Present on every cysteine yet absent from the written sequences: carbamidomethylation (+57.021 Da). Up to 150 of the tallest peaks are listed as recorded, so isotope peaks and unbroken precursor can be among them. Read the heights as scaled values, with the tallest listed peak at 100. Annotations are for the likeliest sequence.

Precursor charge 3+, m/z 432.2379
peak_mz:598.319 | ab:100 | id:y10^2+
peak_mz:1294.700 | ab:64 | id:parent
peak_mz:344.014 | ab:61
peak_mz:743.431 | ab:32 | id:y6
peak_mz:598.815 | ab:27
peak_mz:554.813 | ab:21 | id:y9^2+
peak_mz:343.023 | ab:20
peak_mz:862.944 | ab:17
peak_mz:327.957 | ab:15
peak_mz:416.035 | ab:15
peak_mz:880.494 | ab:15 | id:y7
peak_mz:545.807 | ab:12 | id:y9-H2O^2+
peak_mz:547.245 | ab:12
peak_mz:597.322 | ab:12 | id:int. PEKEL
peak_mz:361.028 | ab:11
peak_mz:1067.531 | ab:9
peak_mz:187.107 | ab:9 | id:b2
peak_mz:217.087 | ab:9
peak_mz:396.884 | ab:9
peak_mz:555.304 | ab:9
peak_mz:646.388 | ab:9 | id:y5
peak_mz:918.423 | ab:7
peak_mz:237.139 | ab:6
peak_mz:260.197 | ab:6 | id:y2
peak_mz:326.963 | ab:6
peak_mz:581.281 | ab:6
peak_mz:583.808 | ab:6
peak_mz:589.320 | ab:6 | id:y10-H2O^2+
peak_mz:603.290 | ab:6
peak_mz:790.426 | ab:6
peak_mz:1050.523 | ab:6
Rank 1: VSEVHPEKELK
Certainty: secure, 99%
Calculated mass: 1293.6929 Da
Precursor error: -0.8 ppm
Intensity explained: 52%
Cleavages seen: 6 of 10
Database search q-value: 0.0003
Stretches of unproven order: E3-V4, E7-E9, L10-K11

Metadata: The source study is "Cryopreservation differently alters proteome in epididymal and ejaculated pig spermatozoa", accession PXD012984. The sample under study is from Sus scrofa domesticus. The study compares the proteome of fresh and frozen-thawed boar spermatozoa taken from the cauda epididymis and from the ejaculate of the same boars, which differ in how well they survive freezing. Four sperm sources (fresh and frozen-thawed, epididymal and ejaculated) were quantified by SWATH with three technical replicates each. Recorded for this sample: material: spermatozoa. The peptides come from proteins digested with trypsin. Instrument of acquisition: TripleTOF 5600.